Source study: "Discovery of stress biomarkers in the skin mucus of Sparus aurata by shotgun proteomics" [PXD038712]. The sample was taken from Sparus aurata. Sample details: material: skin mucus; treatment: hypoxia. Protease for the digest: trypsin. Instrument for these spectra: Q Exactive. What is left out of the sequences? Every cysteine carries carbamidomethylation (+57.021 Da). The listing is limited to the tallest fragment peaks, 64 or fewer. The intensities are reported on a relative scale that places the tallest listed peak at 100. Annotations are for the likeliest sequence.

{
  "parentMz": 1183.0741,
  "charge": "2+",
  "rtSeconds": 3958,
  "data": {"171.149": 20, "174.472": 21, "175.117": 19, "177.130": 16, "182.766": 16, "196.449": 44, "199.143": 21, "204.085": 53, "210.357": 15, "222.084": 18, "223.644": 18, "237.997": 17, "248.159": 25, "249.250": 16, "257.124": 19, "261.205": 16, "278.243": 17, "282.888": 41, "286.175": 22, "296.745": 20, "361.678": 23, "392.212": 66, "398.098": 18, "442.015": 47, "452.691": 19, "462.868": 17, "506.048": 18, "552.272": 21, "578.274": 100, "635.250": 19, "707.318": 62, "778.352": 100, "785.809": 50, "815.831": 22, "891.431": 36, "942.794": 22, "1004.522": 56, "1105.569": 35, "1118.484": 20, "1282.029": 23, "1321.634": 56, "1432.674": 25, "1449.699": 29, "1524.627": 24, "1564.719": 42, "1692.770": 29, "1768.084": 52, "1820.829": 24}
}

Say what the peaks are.
y2+ 248.159, y4+ 392.212, y6+ 578.274, y7+ 707.318, y8+ 778.352, y9+ 891.431, y10+ 1004.522, y11+ 1105.569, y13+ 1321.634, y14+ 1449.699, y15+ 1564.719, y16+ 1692.770, y17+ 1820.829, b2+ 199.143, b3+ 286.175, y14-NH3+ 1432.674, a2+ 171.149, int. QQ 257.124

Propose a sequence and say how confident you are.
VVSSTAQQDQSETLLAEGEGSTK 0.99